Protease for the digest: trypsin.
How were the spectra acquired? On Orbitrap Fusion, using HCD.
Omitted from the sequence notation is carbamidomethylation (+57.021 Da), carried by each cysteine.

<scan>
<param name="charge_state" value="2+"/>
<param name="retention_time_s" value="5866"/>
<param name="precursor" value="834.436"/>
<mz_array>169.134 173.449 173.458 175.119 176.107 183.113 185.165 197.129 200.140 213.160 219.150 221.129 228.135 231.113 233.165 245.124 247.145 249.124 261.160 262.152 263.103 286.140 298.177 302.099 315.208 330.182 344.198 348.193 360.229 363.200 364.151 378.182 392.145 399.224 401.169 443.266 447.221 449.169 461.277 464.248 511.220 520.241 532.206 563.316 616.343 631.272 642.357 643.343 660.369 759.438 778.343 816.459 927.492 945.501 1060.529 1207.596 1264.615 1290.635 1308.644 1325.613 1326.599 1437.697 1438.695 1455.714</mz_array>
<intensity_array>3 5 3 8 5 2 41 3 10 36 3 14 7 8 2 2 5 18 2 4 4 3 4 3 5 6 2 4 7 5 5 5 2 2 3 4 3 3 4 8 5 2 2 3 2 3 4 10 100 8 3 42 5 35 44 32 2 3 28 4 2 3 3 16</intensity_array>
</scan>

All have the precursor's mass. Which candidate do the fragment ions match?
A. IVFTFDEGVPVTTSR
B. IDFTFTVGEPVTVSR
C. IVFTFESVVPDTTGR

The peptide is IVFTFDEGVPVTTSR (A).

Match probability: 0.99
Fragment matches:
- int(VP-28), 169.134
- y1, 175.119
- a2, 185.165
- int(VP), 197.129
- b2, 213.160
- int(VF-28), 219.150
- int(FT-28), 221.129
- int(FT-18), 231.113
- y2-17, 245.124
- int(VF), 247.145
- int(FT), 249.124
- y2, 262.152
- int(FD), 263.103
- int(EGV), 286.140
- int(PVT), 298.177
- int(DEG), 302.099
- int(VFT-18), 330.182
- int(VFT), 348.193
- b3, 360.229
- y3, 363.200
- int(TFD), 364.151
- int(FDE), 392.145
- int(PVTT), 399.224
- int(DEGV), 401.169
- b4-18, 443.266
- y4-17, 447.221
- int(FDEG), 449.169
- b4, 461.277
- y4, 464.248
- int(FTFD), 511.220
- y5, 563.316
- y6-18, 642.357
- y6-17, 643.343
- y6, 660.369
- y7, 759.438
- y8, 816.459
- y9-18, 927.492
- y9, 945.501
- y10, 1060.529
- y11, 1207.596
- y12-18, 1290.635
- y12, 1308.644
- y13-18, 1437.697
- y13-17, 1438.695
- y13, 1455.714